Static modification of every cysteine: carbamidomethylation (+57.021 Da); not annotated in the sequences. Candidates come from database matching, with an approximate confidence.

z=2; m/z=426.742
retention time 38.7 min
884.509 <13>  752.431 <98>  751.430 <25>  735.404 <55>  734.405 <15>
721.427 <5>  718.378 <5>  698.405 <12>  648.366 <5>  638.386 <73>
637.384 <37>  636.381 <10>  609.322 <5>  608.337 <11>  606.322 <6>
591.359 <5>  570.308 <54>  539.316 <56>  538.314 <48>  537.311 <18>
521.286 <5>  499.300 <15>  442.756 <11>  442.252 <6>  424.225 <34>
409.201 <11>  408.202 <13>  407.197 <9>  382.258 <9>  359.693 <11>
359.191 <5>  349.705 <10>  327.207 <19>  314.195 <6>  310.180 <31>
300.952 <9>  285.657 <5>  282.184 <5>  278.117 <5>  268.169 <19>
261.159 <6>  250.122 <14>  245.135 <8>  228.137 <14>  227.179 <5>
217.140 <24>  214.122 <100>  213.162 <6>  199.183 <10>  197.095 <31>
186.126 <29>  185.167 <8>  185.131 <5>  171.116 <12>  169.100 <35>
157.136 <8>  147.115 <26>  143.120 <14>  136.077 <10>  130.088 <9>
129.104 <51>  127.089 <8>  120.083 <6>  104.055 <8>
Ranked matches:
1. MLIAYNK (prob. 90%)
Elemental formula: C39H65N9O10S
Calculated mass: 851.4575 Da
Explained intensity: 15%
Protein: BIG2 domain-containing protein (CNY62_02435, A0A1D2KDJ9)
Neutral mass: 851.469 Da
Marked peaks:
884.509 <13>[?]  752.431 <98>[?]  751.430 <25>[?]  735.404 <55>[?]  734.405 <15>[?]
721.427 <5>[y6]  718.378 <5>[?]  698.405 <12>[?]  648.366 <5>[?]  638.386 <73>[?]
637.384 <37>[?]  636.381 <10>[?]  609.322 <5>[?]  608.337 <11>[?]  606.322 <6>[?]
591.359 <5>[?]  570.308 <54>[?]  539.316 <56>[?]  538.314 <48>[?]  537.311 <18>[?]
521.286 <5>[?]  499.300 <15>[?]  442.756 <11>[?]  442.252 <6>[?]  424.225 <34>[y3]
409.201 <11>[?]  408.202 <13>[?]  407.197 <9>[y3-NH3]  382.258 <9>[?]  359.693 <11>[?]
359.191 <5>[?]  349.705 <10>[?]  327.207 <19>[?]  314.195 <6>[?]  310.180 <31>[?]
300.952 <9>[?]  285.657 <5>[?]  282.184 <5>[?]  278.117 <5>[?]  268.169 <19>[?]
261.159 <6>[y2]  250.122 <14>[?]  245.135 <8>[b2]  228.137 <14>[?]  227.179 <5>[?]
217.140 <24>[a2]  214.122 <100>[?]  213.162 <6>[?]  199.183 <10>[?]  197.095 <31>[?]
186.126 <29>[?]  185.167 <8>[?]  185.131 <5>[?]  171.116 <12>[?]  169.100 <35>[?]
157.136 <8>[?]  147.115 <26>[y1]  143.120 <14>[?]  136.077 <10>[imm(Y)]  130.088 <9>[y1-NH3]
129.104 <51>[y1-H2O]  127.089 <8>[?]  120.083 <6>[?]  104.055 <8>[imm(M)]

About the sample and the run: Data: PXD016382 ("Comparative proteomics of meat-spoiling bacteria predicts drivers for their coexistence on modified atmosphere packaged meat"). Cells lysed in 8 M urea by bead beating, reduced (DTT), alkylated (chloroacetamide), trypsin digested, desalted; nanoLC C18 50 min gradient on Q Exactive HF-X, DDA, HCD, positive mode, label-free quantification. Recorded for this sample: material: bacterial cells; medium: meat simulation medium; time: exponential growth phase. Cleavage enzyme: trypsin. Spectra were acquired by HCD fragmentation; the instrument was Q Exactive HF-X.